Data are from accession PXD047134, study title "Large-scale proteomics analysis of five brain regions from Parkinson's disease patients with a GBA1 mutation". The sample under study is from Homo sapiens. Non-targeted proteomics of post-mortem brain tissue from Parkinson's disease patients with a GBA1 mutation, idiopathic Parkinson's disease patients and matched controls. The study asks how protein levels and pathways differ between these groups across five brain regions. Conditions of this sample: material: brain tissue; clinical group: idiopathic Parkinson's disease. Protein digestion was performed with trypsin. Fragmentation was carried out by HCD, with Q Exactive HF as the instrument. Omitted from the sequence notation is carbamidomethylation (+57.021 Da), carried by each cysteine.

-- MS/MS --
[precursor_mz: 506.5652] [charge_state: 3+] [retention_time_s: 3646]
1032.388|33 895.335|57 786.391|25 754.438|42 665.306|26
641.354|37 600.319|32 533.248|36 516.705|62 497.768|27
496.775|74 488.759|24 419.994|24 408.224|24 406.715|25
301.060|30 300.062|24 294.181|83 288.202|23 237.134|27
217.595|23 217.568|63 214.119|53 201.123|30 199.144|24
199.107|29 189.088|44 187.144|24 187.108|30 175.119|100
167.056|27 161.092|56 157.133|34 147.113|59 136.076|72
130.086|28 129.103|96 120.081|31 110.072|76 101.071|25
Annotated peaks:
  175.119 y1
  533.248 y4
  895.335 y7
  1032.388 y8
  516.705 y8^2+
  665.306 y11^2+
  189.088 b2
  161.092 a2
  110.072 imm H
Proposed sequence: TSVVVHCSDGWDR
Probability correct: 90%
Modifications: only the fixed ones
Elemental formula: C63H96N20O22S
Share of listed intensity explained: 30%
Precursor neutral mass: 1516.674 Da